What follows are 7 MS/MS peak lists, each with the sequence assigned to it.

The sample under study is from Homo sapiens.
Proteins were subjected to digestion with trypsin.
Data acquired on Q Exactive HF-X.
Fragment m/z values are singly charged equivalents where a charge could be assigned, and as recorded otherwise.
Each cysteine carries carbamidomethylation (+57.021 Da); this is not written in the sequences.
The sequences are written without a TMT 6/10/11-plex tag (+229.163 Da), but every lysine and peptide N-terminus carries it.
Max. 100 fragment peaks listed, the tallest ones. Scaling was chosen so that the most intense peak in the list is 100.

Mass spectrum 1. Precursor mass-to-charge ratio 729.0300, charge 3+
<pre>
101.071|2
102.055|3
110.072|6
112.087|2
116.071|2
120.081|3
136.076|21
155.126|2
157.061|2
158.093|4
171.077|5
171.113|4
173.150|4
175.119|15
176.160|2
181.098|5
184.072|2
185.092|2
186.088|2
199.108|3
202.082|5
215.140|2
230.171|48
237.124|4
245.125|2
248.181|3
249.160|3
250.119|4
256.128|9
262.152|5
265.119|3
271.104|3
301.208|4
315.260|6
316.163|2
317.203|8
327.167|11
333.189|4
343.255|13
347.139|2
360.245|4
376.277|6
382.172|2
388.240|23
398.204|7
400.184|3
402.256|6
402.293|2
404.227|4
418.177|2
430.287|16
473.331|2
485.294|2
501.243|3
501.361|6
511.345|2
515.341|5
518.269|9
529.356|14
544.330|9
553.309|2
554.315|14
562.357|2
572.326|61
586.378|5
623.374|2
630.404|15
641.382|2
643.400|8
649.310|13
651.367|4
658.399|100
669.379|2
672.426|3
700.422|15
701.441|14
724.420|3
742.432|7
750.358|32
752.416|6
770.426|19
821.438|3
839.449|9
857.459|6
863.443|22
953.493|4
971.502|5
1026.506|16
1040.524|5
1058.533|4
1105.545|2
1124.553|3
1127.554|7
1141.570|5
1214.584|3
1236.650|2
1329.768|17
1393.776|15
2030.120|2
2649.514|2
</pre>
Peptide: SAPSPTSNSTYLTMNAASR (high)
Mods: only the fixed ones
Precursor error: -0.1 ppm
Cleavages seen: 18 of 18
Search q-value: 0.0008
Species: Homo sapiens
What each peak is: 112.09 immonium R-NH3, 136.08 immonium Y, 158.09 y1-NH3, 171.11 PT-CO internal, 175.12 y1, 181.10 PT-H2O internal, 184.07 SN-H2O internal, 185.09 PS internal, 186.09 NA internal, 199.11 PT internal, 202.08 SN internal, 215.14 LT internal, 230.17 cleaved tag, 237.12 TY-CO internal, 245.13 y2-NH3, 256.13 APS internal, 262.15 y2, 265.12 TY internal, 316.16 y3-NH3, 317.20 b1, 333.19 y3, 347.14 TMN internal, 360.25 a2, 388.24 b2, 400.18 PTSN internal, 404.23 y4, 418.18 TMNA internal, 485.29 b3, 501.24 y5-NH3, 518.27 y5, 544.33 a4, 554.32 b4-H2O, 572.33 b4, 641.38 a5, 649.31 y6, 651.37 b5-H2O, 669.38 b5, 742.43 a6, 750.36 y7, 752.42 b6-H2O, 770.43 b6, 839.45 b7-H2O, 857.46 b7, 863.44 y8, 953.49 b8-H2O, 971.50 b8, 1026.51 y9, 1040.52 b9-H2O, 1058.53 b9, 1127.55 y10, 1141.57 b10-H2O, 1214.58 y11

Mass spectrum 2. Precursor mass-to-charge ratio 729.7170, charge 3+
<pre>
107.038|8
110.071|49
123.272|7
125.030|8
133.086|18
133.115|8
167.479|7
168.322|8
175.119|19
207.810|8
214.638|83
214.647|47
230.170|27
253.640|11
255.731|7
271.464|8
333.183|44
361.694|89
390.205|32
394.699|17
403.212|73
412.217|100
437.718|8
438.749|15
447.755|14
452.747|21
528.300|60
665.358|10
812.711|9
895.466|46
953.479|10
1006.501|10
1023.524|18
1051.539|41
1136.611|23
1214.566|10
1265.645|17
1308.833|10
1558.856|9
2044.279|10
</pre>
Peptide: SPNHGTVELQGSQTALYR (high)
Mods: only the fixed ones
Precursor error: +0.4 ppm
Cleavages seen: 9 of 17
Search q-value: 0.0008
Species: Homo sapiens
What each peak is: 110.07 immonium H, 175.12 y1, 230.17 cleaved tag, 333.18 b4^2+, 361.69 b5^2+, 403.21 b6-H2O^2+, 412.22 b6^2+, 452.75 b7-H2O^2+, 528.30 b3, 665.36 b4, 895.47 y8, 1006.50 y9-NH3, 1023.52 y9, 1051.54 b8, 1136.61 y10, 1265.65 y11

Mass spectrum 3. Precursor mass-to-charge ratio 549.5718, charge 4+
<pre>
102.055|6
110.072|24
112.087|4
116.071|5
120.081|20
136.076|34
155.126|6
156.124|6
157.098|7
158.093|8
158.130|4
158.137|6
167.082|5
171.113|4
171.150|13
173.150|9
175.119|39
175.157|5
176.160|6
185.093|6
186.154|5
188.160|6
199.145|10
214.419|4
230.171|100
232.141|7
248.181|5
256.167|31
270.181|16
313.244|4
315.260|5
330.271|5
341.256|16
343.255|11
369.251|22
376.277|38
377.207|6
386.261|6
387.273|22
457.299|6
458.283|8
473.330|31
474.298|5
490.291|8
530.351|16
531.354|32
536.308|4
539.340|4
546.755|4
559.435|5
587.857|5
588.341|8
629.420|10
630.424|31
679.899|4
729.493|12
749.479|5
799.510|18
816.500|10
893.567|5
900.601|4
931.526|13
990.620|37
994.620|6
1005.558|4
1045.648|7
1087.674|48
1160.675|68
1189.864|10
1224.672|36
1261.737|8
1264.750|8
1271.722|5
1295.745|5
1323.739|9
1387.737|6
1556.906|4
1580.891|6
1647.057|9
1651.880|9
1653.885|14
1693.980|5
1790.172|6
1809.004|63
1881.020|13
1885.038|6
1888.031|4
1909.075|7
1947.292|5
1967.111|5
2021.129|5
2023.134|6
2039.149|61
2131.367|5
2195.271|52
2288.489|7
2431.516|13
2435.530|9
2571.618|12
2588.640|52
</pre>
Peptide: NKDDEKYLDVIR (fairly high)
Mods: only the fixed ones
Precursor error: +0.7 ppm
Cleavages seen: 6 of 11
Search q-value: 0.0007
Species: Homo sapiens
What each peak is: 102.06 immonium E, 112.09 immonium R-NH3, 136.08 immonium Y, 158.09 y1-NH3, 175.12 y1, 230.17 cleaved tag, 387.27 y3, 816.50 b3, 931.53 b4, 1264.75 y8, 1580.89 b7, 1693.98 b8, 1809.00 b9, 2195.27 parent

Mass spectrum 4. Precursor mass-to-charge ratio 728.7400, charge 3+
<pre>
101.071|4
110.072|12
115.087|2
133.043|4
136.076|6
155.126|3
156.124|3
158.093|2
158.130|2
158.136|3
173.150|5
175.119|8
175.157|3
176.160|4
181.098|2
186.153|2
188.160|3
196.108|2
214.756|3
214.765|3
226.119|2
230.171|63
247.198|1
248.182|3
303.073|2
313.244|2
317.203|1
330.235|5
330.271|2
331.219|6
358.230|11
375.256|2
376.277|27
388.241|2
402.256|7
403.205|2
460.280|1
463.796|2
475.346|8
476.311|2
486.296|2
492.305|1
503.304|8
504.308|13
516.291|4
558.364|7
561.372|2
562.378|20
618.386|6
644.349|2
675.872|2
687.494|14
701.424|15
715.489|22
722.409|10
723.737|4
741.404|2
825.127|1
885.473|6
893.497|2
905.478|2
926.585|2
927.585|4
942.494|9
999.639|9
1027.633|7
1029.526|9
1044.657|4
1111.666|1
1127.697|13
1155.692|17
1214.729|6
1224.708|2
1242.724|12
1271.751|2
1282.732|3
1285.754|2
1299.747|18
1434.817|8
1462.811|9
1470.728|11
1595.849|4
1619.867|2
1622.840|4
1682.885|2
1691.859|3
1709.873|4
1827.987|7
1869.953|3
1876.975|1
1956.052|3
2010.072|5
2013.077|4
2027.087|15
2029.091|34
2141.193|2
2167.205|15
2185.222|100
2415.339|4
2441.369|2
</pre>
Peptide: QKPGGTQSGYCSVK (high)
Mods: only the fixed ones
Precursor error: +0.2 ppm
Cleavages seen: 11 of 13
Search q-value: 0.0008
Species: Homo sapiens
What each peak is: 101.07 immonium Q, 133.04 immonium C(cam), 136.08 immonium Y, 230.17 cleaved tag, 330.24 a1, 358.23 b1, 376.28 y1, 463.80 b5^2+, 475.35 y2, 562.38 y3, 687.49 a2, 715.49 b2, 722.41 y4, 885.47 y5, 905.48 y13-NH3^2+, 926.59 b5, 942.49 y6, 999.64 a6, 1027.63 b6, 1029.53 y7, 1127.70 a7, 1155.69 b7, 1214.73 a8, 1224.71 b8-H2O, 1242.72 b8, 1271.75 a9, 1299.75 b9, 1434.82 a10, 1462.81 b10, 1622.84 b11, 1691.86 b12-H2O, 1709.87 b12

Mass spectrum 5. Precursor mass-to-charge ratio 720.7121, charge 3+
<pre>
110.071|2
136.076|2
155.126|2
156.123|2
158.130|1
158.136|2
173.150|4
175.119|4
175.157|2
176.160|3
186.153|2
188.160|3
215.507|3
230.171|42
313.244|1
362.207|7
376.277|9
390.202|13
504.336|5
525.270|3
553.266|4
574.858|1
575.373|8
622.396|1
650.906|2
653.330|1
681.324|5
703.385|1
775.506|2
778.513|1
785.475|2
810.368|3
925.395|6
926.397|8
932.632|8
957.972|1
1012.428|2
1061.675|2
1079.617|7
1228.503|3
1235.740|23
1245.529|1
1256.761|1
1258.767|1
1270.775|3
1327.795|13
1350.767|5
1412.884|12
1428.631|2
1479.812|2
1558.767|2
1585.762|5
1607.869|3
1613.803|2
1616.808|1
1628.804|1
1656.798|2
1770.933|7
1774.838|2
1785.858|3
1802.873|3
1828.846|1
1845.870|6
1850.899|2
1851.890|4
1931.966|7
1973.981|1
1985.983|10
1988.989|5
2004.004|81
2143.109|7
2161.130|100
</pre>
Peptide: CYQEDSSEKAQK (high)
Mods: only the fixed ones
Precursor error: +0.3 ppm
Cleavages seen: 11 of 11
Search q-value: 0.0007
Species: Homo sapiens
What each peak is: 136.08 immonium Y, 230.17 cleaved tag, 362.21 a1, 376.28 y1, 390.20 b1, 504.34 y2, 525.27 a2, 553.27 b2, 574.86 y6^2+, 575.37 y3, 653.33 a3, 681.32 b3, 810.37 b4, 925.40 b5, 932.63 y4, 1012.43 b6, 1061.68 y5, 1228.50 b8, 1235.74 y7, 1350.77 y8, 1479.81 y9, 1585.76 b9, 1607.87 y10, 1628.80 a10, 1656.80 b10, 1770.93 y11

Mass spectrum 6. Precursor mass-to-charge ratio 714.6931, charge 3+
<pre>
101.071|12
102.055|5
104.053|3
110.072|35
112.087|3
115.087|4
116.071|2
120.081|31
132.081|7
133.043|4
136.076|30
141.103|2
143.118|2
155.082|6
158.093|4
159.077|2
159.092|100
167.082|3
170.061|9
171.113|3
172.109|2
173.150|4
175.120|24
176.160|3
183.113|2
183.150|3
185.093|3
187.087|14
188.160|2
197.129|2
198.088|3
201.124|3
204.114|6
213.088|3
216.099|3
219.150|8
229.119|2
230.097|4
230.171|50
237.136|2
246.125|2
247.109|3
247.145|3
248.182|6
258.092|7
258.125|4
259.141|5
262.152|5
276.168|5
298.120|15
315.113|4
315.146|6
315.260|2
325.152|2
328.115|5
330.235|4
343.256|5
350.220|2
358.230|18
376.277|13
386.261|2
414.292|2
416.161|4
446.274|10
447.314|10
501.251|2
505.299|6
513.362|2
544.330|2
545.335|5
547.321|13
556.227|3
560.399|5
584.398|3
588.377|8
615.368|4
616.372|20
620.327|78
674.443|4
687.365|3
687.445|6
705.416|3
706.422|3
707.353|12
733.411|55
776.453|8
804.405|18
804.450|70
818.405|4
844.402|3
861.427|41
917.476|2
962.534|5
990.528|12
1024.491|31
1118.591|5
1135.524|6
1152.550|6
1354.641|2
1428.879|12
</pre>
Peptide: QFDLAWQYGPCTGITR (high)
Mods: only the fixed ones
Precursor error: +0.4 ppm
Cleavages seen: 14 of 15
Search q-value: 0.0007
Species: Homo sapiens
What each peak is: 101.07 immonium Q, 112.09 immonium R-NH3, 120.08 immonium F, 133.04 immonium C(cam), 136.08 immonium Y, 143.12 GI-CO internal, 155.08 GP internal, 158.09 y1-NH3, 159.08 TG internal, 159.09 immonium W, 171.11 GI internal, 175.12 y1, 201.12 DL-CO internal, 229.12 DL internal, 230.10 PC-CO internal, 230.17 cleaved tag, 258.09 PC internal, 258.13 AW internal, 259.14 y2-NH3, 276.17 y2, 315.11 GPC internal, 315.15 WQ internal, 330.24 a1, 358.23 b1, 416.16 GPCT internal, 446.27 y4, 505.30 b2, 547.32 y5, 620.33 b3, 705.42 a4, 707.35 y6, 733.41 b4, 776.45 a5, 804.41 y7, 804.45 b5, 844.40 y8-NH3, 861.43 y8, 962.53 a6, 990.53 b6, 1024.49 y9, 1118.59 b7, 1135.52 y10-NH3, 1152.55 y10

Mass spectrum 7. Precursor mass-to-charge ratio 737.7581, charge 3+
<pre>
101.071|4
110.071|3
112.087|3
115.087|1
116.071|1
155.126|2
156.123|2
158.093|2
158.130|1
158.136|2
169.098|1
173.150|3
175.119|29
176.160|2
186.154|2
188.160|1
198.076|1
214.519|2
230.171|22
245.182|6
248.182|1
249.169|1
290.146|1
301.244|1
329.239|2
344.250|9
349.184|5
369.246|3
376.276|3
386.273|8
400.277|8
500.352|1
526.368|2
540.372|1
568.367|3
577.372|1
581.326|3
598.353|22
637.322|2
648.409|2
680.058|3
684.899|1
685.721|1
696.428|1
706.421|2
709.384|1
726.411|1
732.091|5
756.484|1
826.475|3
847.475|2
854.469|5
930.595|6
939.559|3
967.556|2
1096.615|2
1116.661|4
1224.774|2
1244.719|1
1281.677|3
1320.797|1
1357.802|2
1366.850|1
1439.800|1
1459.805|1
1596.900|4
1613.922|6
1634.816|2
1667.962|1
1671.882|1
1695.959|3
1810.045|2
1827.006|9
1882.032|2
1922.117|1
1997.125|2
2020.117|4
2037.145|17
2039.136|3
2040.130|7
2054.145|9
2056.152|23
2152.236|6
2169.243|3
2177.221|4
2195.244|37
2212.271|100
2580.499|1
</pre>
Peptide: RPDQQLQGEGKIIDR (high)
Mods: only the fixed ones
Precursor error: -0.6 ppm
Cleavages seen: 10 of 14
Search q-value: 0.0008
Species: Homo sapiens
What each peak is: 101.07 immonium Q, 112.09 immonium R-NH3, 158.09 y1-NH3, 175.12 y1, 230.17 cleaved tag, 290.15 y2, 386.27 b1, 581.33 b3-NH3, 598.35 b3, 709.38 b4-NH3, 726.41 b4, 732.09 parent-NH3^3+, 826.48 a5, 854.47 b5, 930.60 y6, 939.56 a6, 967.56 b6, 1116.66 y8, 1244.72 y9, 1281.68 b9, 1357.80 y10, 1596.90 y12-NH3, 1613.92 y12, 1667.96 a11, 1695.96 b11, 1922.12 b13, 2020.12 b14-NH3, 2037.15 b14